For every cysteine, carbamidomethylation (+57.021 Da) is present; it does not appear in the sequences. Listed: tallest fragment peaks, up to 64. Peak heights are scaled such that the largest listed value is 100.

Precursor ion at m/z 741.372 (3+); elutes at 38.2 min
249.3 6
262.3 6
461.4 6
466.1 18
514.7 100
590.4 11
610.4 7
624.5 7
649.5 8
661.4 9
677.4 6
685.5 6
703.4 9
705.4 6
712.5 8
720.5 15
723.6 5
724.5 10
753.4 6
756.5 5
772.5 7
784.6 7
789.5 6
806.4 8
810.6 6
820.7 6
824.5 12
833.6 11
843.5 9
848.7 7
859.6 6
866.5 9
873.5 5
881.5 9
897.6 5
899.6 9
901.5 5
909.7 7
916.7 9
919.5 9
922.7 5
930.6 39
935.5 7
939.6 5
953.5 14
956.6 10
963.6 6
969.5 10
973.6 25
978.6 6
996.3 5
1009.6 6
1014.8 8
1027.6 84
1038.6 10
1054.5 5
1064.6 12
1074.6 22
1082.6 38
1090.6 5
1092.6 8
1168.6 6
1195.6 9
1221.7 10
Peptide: YITDPAYEEIPPLASASWAK (high)
PTMs: none
Chemical formula: C104H152N22O32
Calculated monoisotopic mass: 2221.0943 Da
Bond coverage: 13 of 19
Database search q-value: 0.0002
Precursor neutral mass: 2221.094 Da
Order taken from the database: Y1-I2, T3-P5, S15-A16, S17-A19
Peak assignments: 249.3 [a2+]; 466.1 [y9++]; 514.7 [y10++]; 590.4 [b5+]; 649.5 [y6+]; 661.4 [b6+]; 703.4 [y7-NH3+]; 720.5 [y7+]; 772.5 [y14-H2O++]; 806.4 [b7-H2O+]; 824.5 [b7+]; 833.6 [y8+]; 866.5 [b16++]; 930.6 [y9+]; 935.5 [b8-H2O+]; 953.5 [b8+]; 973.6 [y18++]; 1009.6 [y10-H2O+]; 1027.6 [y10+]; 1038.6 [b19++]; 1064.6 [b9-H2O+]; 1082.6 [b9+]; 1195.6 [b10+]

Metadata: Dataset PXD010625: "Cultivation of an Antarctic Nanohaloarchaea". The sample: run type: fraction series; organism: Candidatus Nanohaloarchaeum antarcticus with Halorubrum lacusprofundi (enrichment co-culture); material: cells (whole cell protein extract); extract: SDS-PAGE gel slice, in-gel trypsin digest; fraction: gel slice 52-95 kDa. Protein cleavage by trypsin. Which instrument? Orbitrap Fusion Lumos. Low-resolution MS/MS; allow 0.5 m/z on fragment masses.